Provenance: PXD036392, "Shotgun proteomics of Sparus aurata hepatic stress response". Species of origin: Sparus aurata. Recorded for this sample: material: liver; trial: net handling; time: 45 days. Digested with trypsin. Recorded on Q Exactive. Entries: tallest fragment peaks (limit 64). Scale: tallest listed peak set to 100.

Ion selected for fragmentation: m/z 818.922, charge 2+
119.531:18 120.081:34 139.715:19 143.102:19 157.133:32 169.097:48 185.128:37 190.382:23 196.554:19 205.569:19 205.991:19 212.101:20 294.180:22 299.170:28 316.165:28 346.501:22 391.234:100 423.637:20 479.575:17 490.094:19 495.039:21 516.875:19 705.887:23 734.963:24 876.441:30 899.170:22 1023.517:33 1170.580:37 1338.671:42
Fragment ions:
y2 +FK	294.180
y3 +P	391.234
y7	876.441
y8 +F	1023.517
y9 +F	1170.580
y11 +PA	1338.671
b2 +IA	185.128
b3 +N	299.170
a2	157.133
internal PA	169.097
internal NP	212.101
internal PAF	316.165
imm(F)	120.081
ID: IANPAFFEDLQPFK
Chance of being right: 0.99
Modified residues: none | Share of listed intensity explained: 60% | Bonds covered: 7 of 13 | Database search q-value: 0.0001 | From protein: Calnexin (CANX, A0A671UDM8) | Position in protein: 422-435 | Stretches of unproven order: I1-A2, P4-A5, E8-Q11, F13-K14